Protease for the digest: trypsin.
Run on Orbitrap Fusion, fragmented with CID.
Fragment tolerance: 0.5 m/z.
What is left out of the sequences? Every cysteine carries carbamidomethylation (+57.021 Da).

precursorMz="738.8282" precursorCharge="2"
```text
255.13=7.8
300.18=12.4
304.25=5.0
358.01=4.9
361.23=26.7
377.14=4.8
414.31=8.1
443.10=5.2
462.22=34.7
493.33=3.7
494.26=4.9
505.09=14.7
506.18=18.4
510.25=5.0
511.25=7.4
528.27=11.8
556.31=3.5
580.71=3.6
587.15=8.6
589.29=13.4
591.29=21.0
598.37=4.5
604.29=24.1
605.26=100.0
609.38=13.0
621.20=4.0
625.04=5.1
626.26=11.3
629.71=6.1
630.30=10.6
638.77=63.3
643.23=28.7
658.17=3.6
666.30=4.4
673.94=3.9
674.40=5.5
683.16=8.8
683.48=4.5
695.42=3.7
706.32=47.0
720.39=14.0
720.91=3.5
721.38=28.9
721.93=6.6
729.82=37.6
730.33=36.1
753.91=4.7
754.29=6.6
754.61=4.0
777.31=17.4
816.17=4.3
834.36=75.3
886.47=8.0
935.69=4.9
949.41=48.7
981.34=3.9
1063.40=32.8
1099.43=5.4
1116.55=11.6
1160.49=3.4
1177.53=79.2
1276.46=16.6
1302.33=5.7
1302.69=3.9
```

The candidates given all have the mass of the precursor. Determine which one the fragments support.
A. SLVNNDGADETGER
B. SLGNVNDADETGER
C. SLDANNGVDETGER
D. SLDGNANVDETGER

SLVNNDGADETGER, listed as A.

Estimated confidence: 0.99
Ion assignments: 300.18: b(3), 304.25: y(2), 361.23: y(3), 414.31: b(4), 462.22: y(4), 510.25: b(5)-H2O, 511.25: b(5)-NH3, 528.27: b(5), 589.29: y(11) 2+, 591.29: y(5), 626.26: b(6)-NH3, 638.77: y(12) 2+, 643.23: b(6), 695.42: y(13) 2+, 706.32: y(6), 729.82: prec-H2O 2+, 754.29: b(8)-NH3, 777.31: y(7), 834.36: y(8), 886.47: b(9), 949.41: y(9), 1063.40: y(10), 1099.43: b(11)-NH3, 1116.55: b(11), 1160.49: y(11)-NH3, 1177.53: y(11), 1276.46: y(12), 1302.69: b(13)